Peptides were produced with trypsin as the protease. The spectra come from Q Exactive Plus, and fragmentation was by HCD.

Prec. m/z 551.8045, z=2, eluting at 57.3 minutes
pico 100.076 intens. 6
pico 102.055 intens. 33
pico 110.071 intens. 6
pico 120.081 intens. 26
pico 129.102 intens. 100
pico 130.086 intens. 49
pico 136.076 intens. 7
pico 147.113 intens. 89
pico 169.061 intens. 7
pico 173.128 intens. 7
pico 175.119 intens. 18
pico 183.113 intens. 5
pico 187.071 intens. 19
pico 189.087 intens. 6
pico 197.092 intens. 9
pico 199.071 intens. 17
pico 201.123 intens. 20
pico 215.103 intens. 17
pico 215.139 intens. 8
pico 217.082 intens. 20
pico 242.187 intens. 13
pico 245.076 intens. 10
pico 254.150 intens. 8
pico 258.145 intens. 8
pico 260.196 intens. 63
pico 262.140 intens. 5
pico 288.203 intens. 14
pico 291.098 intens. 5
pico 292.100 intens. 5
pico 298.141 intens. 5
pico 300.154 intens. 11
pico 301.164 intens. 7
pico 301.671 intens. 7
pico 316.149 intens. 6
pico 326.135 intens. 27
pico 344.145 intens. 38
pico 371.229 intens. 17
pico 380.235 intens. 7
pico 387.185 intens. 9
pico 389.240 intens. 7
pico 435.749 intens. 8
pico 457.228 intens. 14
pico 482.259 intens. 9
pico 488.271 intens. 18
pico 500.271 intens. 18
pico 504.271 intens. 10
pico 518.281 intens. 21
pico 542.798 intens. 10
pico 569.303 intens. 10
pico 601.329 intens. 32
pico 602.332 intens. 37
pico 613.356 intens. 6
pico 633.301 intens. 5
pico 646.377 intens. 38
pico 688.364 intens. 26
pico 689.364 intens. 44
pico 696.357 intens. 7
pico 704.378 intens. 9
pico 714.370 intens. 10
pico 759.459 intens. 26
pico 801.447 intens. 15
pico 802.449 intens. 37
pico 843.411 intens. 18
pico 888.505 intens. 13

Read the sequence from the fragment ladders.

With a charge of 2+, the precursor at m/z 551.8045 amounts to 1101.594 Da as a neutral molecule.

y ladder from the C-terminus, baseline water + proton = 19.018:
y1 147.113: +128.095 = K
y2 260.196: +113.083 = L/I
y3 389.240: +129.044 = E
y4 518.281: +129.041 = E
y5 646.377: +128.096 = K
y6 759.459: +113.082 = L/I
y7 888.505: +129.046 = E
The gap from the last y ion to the whole peptide (MH+) is 214.10, which corresponds to a gap (could be D + V, in either order)

b-ion ladder, read starting at the N-terminus, from a single proton (1.007):
b2 215.103: +214.096 = a gap (could be D + V, in either order)
b3 344.145: +129.042 = E
b4 457.228: +113.083 = L/I
b6 714.370: +257.142 = a gap (could be E + K, or R + T, in either order)
b7 843.411: +129.041 = E
Mass difference, last b ion to MH+ minus H2O: 241.18 = a gap (could be K + L/I, in either order)

So far the sequence reads [gap 214.096]ELKEELK, with masses in place of the unread parts. Read L as L or I.

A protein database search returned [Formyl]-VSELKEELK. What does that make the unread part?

[Formyl]-VS accounts for the 214.096 gap (calc. 214.095).
Peptide mass: 1101.592 Da (calculated).

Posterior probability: 90%
Ions assigned:
ion	m/z
y1-H2O	129.10
y1	147.11
y2	260.20
y1-NH3	130.09
b3	344.15
y5	646.38
immonium E	102.06
b3-H2O	326.14
y6	759.46
y4	518.28
internal SE	217.08
y4-H2O	500.27
b7	843.41
y8++	488.27
internal SE-H2O	199.07
y3-H2O	371.23
b2	215.10
b4	457.23
y2-H2O	242.19
y7	888.51
b6	714.37
prec-H2O++	542.80
b2-H2O	197.09
internal KEE	387.19
y7-H2O++	435.75
internal KE	258.15
b6-H2O	696.36
y6++	380.24
y3	389.24
internal SE-CO	189.09
a3	316.15
a1	100.08